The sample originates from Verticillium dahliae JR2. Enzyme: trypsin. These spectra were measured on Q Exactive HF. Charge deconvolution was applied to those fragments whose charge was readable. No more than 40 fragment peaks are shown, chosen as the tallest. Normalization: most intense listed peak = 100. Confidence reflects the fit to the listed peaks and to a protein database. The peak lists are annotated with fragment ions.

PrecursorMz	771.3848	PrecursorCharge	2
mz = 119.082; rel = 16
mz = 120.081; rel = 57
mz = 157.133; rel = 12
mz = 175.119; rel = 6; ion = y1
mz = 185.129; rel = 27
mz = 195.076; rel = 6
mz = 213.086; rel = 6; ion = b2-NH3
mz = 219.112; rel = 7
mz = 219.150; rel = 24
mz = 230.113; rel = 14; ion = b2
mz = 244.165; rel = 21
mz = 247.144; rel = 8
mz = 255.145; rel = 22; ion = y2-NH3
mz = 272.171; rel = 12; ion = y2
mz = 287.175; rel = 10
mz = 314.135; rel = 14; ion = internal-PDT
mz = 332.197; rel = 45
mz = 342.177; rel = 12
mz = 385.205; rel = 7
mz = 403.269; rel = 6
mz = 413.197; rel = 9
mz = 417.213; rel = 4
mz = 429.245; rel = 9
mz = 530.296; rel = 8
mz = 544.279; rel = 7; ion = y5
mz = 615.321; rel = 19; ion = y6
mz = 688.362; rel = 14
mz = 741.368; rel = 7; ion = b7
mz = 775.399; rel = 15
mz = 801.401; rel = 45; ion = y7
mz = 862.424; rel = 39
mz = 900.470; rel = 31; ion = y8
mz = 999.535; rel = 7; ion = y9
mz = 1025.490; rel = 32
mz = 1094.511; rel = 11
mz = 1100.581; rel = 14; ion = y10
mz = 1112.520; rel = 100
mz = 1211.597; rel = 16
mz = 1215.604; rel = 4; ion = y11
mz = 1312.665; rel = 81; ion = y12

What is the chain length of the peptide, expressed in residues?
14 residues in total.

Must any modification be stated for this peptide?
None.

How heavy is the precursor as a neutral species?
1540.755 Da, which is the difference m/z − 1.00728 multiplied by 2.

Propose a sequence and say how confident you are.
TQPDTVVWAASNPR, probable, 90%

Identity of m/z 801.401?
The ion y7 accounts for m/z 801.401: the last 7 residues (WAASNPR), charge 1+.

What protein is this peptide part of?
NAD(P)-binding domain-containing protein (VDGE_09291, A0A444S1I9), residues 78 to 91; number of other genes with the same peptide: 1.

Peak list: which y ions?
y1, y2, y5, y6, y7, y8, y9, y10, y11 and y12.

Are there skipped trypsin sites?
No site was missed.